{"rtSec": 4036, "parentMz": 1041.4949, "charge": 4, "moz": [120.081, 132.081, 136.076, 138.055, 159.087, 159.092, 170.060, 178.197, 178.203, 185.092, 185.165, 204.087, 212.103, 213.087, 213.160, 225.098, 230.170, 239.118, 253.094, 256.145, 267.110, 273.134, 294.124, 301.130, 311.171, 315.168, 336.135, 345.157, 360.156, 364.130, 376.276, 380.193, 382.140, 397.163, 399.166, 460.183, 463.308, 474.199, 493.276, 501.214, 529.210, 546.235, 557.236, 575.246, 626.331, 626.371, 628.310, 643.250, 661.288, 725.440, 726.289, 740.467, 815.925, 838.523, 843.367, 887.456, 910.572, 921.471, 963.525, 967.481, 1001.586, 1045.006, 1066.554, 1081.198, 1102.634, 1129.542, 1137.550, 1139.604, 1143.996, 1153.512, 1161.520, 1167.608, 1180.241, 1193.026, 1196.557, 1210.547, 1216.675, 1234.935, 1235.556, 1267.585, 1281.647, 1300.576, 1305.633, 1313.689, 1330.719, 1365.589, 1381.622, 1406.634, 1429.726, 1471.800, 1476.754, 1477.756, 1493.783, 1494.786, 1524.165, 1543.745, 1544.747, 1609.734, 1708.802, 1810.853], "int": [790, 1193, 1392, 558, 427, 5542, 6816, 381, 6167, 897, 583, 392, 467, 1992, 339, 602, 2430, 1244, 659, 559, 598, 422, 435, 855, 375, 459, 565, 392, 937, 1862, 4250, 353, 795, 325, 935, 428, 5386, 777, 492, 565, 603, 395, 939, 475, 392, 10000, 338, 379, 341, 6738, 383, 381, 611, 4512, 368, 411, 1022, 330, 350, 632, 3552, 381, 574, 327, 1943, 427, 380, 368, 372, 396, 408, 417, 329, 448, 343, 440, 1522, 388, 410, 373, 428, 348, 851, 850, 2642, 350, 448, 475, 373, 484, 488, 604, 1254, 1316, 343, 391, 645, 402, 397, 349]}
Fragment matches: 376.28 [y1]; 463.31 [y2]; 626.37 [y3]; 725.44 [y4]; 838.52 [y5]; 1001.59 [y6]; 1102.63 [y7]; 1216.68 [y8]; 1330.72 [y9]; 1493.78 [y10]; 815.93 [y11++]; 1045.01 [y15++]; 399.17 [b3]; 546.24 [b4]; 1313.69 [y9-NH3]; 1476.75 [y10-NH3]; 921.47 [y13-NH3++]; 643.25 [b5-NH3]; 843.37 [b7-NH3]; 1144.00 [b19-H2O++]; 256.15 [a2]; 185.09 [int. PD-CO]; 185.17 [int. VI-CO]; 213.09 [int. PD]; 213.16 [int. VI]; 225.10 [int. DH-CO]; 253.09 [int. DH]; 273.13 [int. HY-CO]; 301.13 [int. HY]; 315.17 [int. NTV]; 360.16 [int. PDF]; 474.20 [int. PDFN]; 575.25 [int. PDFNT]; 120.08 [imm F]; 136.08 [imm Y]; 159.09 [imm W]; 230.17 [tag ion]; 1477.76 [y10-NH3 isotope]; 1494.79 [y10 isotope]
Best match: WPDFNTVVIRPQEEDM(ox)TDDLDHYNNTYLVYSK(tmt)
Match probability: 0.85
Other contenders: nothing close
Mods: oxidation on M16 and a TMT 6/10/11-plex tag on K32 | Theoretical neutral mass: 4161.9469 Da | Mass error: +0.9 ppm | Share of listed intensity explained: 61% | Bond coverage: 14 of 31 | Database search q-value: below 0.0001 | Protein match: Glycine N-acyltransferase-like protein Keg1 (Keg1, Q9DCY0) | Residues whose order the peaks leave open: W1-D3, N5-T17, D18-D21

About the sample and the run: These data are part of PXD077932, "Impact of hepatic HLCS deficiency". Sampled organism(s): Mus musculus. Sample conditions: run type: fraction series; material: liver; genotype: Hlcs floxed; time: 24 h fasted; tmt mix: eGFP-injected control and iCre-injected Hlcs liver knockout; fraction: 14. Digestion: trypsin. Acquired on Orbitrap Fusion Lumos with HCD.